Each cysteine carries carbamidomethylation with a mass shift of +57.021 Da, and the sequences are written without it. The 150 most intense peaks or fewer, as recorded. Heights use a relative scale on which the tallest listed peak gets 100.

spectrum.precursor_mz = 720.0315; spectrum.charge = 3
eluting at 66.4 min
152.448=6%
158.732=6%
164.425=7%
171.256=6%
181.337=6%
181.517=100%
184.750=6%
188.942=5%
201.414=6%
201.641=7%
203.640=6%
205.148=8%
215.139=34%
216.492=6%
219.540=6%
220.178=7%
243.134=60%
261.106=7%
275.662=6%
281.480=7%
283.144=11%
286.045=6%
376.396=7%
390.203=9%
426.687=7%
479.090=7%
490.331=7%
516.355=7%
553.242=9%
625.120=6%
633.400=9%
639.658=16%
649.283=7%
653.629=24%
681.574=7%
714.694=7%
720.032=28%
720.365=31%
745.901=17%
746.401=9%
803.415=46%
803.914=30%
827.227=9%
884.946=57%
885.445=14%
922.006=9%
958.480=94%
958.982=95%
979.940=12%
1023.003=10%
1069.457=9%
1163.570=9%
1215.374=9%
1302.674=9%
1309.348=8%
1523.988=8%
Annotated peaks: 958.982 y17(2+) iso1 | 958.480 y17(2+) | 243.134 b2 | 884.946 y16(2+) | 803.415 y15(2+) | 215.139 a2 | 720.365 precursor(3+) iso1 | 803.914 y15(2+) iso1 | 720.032 precursor(3+) | 745.901 y14(2+) | 885.445 y16(2+) iso1 | 1023.003 y18(2+) | 746.401 y14(2+) iso1 | 390.203 b3
Peptide candidates:
1. LEFYDENVVFRDVALGSGK	0.90
Elemental formula: C98H148N24O31
Precursor mass error: -0.7 ppm
Intensity explained: 55%
Backbone bonds with an ion: 5 of 18
Protein match: Uncharacterized protein (CHLRE_17g705000v5, A8IPQ9)
Residues: 77-95
Organism: Chlamydomonas reinhardtii
Measured neutral mass: 2157.073 Da

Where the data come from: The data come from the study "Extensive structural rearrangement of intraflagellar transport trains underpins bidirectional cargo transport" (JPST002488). The origin of the sample is Chlamydomonas reinhardtii. Sample details: strain: CC-4422 (dhc1b-3, mt+); genotype: dhc1b-3 temperature-sensitive dynein-2 heavy chain mutant; material: cilia; treatment: 34 °C for 10 hours, in situ DSSO cross-linking; medium: Tris-acetate-phosphate (TAP); extract: DSSO cross-linked peptides, size exclusion chromatography fraction; fraction: SEC C4. The digesting enzyme was trypsin. The data come from Orbitrap Eclipse.